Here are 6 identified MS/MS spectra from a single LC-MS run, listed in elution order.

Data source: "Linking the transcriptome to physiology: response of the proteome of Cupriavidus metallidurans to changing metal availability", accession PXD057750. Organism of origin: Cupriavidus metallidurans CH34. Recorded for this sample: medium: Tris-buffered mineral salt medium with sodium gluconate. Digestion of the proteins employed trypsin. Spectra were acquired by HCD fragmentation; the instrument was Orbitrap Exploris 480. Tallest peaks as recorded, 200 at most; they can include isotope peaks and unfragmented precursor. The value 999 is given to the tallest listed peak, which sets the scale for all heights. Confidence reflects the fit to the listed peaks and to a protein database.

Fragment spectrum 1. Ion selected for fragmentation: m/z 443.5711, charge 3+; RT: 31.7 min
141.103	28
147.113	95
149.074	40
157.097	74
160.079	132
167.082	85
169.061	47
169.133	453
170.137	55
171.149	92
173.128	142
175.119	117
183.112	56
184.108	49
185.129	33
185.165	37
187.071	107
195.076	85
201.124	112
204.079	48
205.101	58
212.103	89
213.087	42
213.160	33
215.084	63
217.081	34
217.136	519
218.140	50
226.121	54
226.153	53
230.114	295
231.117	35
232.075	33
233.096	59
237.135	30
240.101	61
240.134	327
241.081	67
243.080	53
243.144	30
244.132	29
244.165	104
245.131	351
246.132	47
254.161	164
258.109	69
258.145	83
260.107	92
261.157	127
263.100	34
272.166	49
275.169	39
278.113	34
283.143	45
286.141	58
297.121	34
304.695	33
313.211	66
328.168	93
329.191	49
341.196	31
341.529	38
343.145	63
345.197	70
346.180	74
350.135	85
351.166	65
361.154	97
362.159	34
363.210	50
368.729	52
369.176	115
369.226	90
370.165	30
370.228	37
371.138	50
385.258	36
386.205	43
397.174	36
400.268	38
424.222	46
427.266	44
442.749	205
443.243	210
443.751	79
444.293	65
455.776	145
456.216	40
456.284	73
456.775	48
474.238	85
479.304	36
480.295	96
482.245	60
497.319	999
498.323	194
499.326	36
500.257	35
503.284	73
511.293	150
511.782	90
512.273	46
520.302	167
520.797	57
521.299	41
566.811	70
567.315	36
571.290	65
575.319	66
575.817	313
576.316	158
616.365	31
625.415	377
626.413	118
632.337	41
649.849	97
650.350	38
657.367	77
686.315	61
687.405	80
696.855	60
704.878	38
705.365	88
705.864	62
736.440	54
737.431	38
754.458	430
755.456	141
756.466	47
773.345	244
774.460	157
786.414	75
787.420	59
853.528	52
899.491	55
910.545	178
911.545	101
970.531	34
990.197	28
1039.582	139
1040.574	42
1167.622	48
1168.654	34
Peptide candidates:
  VVC(cam)ALEGEAKPR [0.90]
Theoretical neutral mass: 1327.6918 Da | Intensity explained: 6% | Taxon: Cupriavidus metallidurans | Residues the ladder does not order: V1-C3, G7-A9
Peak assignments: a2 at 171.149, y1 at 175.119, y2-H2O at 254.161, y2 at 272.166, y6++ at 329.191, y3 at 400.268, y6 at 657.367, y7 at 786.414, y7 isotope at 787.420, y8 at 899.491, y9 at 970.531
Probably co-isolated: IMTQMQEGVEKPRPK (4+, m/z 443.73): y1 at 147.113, y2 at 244.165, b2 at 245.131, b3 at 346.180, b4 at 474.238, y4 at 497.319, y5 at 625.415, y6 at 754.458, y7 at 853.528, y8 at 910.545, y9 at 1039.582

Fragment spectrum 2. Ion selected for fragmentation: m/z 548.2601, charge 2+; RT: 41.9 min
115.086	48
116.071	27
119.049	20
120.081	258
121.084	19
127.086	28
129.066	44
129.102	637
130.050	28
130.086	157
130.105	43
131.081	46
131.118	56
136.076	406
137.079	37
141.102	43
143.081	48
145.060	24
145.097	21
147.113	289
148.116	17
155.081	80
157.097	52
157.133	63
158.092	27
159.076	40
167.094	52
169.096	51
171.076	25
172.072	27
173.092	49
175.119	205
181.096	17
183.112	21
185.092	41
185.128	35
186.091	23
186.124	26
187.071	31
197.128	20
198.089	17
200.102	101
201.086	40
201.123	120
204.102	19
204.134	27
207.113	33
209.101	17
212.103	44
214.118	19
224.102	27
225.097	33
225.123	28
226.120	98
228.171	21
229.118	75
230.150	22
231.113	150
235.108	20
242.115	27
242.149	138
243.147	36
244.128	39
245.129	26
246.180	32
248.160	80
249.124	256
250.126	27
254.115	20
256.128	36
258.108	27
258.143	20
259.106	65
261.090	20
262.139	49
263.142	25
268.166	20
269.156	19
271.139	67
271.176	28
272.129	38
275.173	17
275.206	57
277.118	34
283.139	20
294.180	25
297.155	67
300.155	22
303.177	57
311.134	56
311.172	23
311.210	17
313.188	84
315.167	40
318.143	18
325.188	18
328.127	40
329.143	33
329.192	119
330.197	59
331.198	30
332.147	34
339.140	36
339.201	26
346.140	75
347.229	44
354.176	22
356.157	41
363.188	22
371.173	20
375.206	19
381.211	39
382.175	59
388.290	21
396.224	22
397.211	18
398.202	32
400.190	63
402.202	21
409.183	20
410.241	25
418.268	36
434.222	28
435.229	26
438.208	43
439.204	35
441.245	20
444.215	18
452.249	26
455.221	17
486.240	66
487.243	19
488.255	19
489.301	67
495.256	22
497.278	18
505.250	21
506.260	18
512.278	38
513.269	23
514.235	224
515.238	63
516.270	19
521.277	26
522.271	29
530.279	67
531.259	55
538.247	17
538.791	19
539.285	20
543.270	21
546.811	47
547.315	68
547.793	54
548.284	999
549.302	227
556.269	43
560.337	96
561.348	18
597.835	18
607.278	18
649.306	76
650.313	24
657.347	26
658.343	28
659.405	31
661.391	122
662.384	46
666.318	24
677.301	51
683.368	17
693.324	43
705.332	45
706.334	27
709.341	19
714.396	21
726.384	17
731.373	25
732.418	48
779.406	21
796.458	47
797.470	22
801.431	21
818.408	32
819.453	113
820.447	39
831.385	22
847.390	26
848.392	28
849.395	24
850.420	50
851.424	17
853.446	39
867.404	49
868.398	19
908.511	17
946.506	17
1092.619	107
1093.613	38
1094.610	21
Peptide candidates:
  VEASGMSWTK [0.90]
Theoretical neutral mass: 1094.5066 Da | Intensity explained: 15% | Taxon: Cupriavidus metallidurans | Residues the ladder does not order: V1-E2, S7-W8
Peak assignments: y1-H2O at 129.102, y1-NH3 at 130.086, y1-H2O isotope at 130.105, y1 at 147.113, y1 isotope at 148.116, a2 at 201.123, b2 at 229.118, y2-H2O at 230.150, y2 at 248.160, b3 at 300.155, y5-NH3++ at 318.143, b5 at 444.215, y4 at 521.277, y6 at 709.341, y8 at 867.404
Probably co-isolated: EFSATAAATVK (2+, m/z 548.29): y2 at 246.180, b2 at 277.118, y3 at 347.229, y4 at 418.268, y5 at 489.301, y6 at 560.337, y7 at 661.391, y9 at 819.453

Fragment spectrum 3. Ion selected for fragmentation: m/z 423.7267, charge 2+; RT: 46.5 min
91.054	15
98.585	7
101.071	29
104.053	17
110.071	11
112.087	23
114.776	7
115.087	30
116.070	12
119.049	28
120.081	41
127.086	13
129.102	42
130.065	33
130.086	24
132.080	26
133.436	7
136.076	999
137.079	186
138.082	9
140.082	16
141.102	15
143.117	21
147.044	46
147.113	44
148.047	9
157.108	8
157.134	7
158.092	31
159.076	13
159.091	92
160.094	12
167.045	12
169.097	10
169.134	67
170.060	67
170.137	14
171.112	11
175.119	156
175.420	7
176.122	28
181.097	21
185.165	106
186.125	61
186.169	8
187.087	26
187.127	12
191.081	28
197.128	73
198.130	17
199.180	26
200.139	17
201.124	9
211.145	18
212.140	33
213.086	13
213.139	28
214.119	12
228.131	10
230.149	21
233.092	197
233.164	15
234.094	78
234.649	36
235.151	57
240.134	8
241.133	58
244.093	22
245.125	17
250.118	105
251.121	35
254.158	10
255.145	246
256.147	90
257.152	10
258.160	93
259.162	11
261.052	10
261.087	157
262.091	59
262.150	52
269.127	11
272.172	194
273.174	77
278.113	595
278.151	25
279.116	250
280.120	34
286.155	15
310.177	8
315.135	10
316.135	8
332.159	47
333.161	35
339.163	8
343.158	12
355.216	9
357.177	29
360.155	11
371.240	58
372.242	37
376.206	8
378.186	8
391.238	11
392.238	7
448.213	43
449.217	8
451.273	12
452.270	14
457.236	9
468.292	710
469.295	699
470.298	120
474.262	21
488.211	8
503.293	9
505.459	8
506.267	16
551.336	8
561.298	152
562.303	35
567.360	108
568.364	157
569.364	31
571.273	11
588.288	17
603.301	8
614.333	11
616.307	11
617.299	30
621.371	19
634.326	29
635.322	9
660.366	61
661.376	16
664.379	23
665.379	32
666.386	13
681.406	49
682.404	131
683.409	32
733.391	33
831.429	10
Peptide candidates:
  WVLGESR [0.90]
Theoretical neutral mass: 845.4396 Da | Intensity explained: 11% | Taxon: Cupriavidus metallidurans | Residues the ladder does not order: G4-E5
Peak assignments: imm(R-NH3) at 112.087, y1-H2O at 157.108, y1-NH3 at 158.092, imm(W) at 159.091, imm(W) isotope at 160.094, y1 at 175.119, y1 isotope at 176.122, y2-NH3 at 245.125, a2 at 258.160, a2 isotope at 259.162, y2 at 262.150, b2 at 286.155, a3 at 371.240, y4 at 448.213, y4 isotope at 449.217, y5 at 561.298, y5 isotope at 562.303, y6 at 660.366

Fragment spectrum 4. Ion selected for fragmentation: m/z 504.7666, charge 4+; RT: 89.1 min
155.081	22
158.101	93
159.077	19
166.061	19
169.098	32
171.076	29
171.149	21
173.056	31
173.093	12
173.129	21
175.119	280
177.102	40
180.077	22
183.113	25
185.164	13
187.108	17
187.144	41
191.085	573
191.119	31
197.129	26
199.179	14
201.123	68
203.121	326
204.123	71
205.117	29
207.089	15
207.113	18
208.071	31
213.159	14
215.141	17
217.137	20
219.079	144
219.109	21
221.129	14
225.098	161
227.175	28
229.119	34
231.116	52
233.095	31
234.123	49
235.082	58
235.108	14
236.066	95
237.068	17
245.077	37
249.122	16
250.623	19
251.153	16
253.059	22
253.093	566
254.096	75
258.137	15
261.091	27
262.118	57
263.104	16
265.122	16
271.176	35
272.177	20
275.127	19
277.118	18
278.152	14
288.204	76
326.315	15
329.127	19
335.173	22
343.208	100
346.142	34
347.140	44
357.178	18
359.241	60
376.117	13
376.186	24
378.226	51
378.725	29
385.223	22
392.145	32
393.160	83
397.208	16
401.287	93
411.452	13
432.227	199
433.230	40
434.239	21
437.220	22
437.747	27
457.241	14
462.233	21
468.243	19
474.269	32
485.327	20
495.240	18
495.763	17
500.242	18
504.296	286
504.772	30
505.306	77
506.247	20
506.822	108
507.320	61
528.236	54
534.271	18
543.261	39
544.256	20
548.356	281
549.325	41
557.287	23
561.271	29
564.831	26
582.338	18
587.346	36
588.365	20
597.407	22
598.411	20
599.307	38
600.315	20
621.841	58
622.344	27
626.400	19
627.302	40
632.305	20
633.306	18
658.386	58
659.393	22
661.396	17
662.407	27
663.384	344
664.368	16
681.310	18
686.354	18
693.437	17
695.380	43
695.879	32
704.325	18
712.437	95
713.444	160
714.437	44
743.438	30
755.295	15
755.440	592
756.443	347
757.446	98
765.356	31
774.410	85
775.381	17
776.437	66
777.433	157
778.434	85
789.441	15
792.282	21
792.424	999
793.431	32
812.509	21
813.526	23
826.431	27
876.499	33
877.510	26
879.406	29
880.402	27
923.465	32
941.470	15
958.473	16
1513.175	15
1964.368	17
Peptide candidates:
  RPGGC(cam)VFDDIRPLVTGTR [0.90]
Theoretical neutral mass: 2015.0371 Da | Intensity explained: 8% | Taxon: Cupriavidus metallidurans | Residues the ladder does not order: R1-C5, I10-R11, P12-V14, T15-T17
Peak assignments: y1 at 175.119, y4 at 434.239, a5 at 500.242, y9++ at 506.822, y9++ isotope at 507.320, b5 at 528.236, a6 at 599.307, a6 isotope at 600.315, y11++ at 621.841, y11++ isotope at 622.344, b6 at 627.302, y12++ at 695.380, y12++ isotope at 695.879, y7 at 743.438
Probably co-isolated: SMEDFLIR (2+, m/z 505.75): b2 at 219.079, y2 at 288.204, y3 at 401.287, y4 at 548.356, y5 at 663.384, y6 at 792.424, y7 at 923.465

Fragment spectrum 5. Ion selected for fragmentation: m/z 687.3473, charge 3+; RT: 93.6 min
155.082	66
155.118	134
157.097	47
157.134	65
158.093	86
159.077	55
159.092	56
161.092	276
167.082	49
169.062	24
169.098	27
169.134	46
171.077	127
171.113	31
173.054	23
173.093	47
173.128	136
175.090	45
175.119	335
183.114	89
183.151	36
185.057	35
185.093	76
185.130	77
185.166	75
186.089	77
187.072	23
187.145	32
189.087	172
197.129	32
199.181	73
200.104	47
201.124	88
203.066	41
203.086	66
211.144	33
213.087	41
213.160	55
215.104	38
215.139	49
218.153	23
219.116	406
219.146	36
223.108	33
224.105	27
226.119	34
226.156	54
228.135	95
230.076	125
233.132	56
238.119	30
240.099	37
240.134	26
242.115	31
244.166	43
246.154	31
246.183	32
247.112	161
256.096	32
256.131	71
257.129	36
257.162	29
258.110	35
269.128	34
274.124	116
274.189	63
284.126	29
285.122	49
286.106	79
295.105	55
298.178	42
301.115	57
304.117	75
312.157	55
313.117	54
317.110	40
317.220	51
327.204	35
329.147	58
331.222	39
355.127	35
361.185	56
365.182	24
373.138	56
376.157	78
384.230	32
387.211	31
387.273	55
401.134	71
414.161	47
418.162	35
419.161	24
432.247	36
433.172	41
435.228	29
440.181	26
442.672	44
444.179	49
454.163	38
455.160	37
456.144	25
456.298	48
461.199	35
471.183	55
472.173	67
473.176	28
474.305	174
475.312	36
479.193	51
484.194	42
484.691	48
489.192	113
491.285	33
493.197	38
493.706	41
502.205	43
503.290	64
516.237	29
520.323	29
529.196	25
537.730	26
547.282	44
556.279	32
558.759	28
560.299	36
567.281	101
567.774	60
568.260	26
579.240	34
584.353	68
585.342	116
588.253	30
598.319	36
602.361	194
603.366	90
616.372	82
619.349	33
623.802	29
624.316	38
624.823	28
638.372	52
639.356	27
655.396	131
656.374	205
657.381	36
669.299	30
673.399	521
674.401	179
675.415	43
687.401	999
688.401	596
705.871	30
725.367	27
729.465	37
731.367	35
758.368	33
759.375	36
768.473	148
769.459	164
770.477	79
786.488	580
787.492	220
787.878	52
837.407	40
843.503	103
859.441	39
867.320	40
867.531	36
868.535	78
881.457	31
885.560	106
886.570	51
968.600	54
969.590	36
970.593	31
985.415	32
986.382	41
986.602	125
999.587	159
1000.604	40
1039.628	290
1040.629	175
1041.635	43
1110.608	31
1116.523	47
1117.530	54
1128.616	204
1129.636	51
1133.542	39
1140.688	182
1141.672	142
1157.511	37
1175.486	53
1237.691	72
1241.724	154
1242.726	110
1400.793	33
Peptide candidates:
  AMALVNDVIPPYTDNDRR [0.90]
Theoretical neutral mass: 2059.0157 Da | Intensity explained: 7% | Taxon: Cupriavidus metallidurans | Residues the ladder does not order: A1-M2, N6-I9, P10-D14, N15-D16
Peak assignments: y1-NH3 at 158.093, a2 at 175.090, y1 at 175.119, b2 at 203.086, b3 at 274.124, y2 at 331.222, b4 at 387.211, y9-NH3++ at 558.759, y4 at 560.299, y9++ at 567.281, y6-H2O at 758.368, y13++ at 787.878, y14++ at 837.407, y9-NH3 at 1116.523, y9-NH3 isotope at 1117.530, y9 at 1133.542

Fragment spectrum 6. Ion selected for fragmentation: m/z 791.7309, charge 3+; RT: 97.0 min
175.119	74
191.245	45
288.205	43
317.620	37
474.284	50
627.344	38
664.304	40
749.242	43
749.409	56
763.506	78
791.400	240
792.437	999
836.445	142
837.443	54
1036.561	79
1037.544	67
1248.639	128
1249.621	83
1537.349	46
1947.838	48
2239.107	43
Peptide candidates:
  GAKPTTAPGTENPDSLSQFWIR [0.90]
Theoretical neutral mass: 2372.1761 Da | Intensity explained: 27% | Taxon: Cupriavidus metallidurans | Residues the ladder does not order: G1-A7, P8-N12, P13-D14, S15-L16, Q18-F19
Peak assignments: y1 at 175.119, y2 at 288.205, y3 at 474.284, b7 at 627.344, y5 at 749.409, y6 at 836.445, y6 isotope at 837.443, y8 at 1036.561, y10 at 1248.639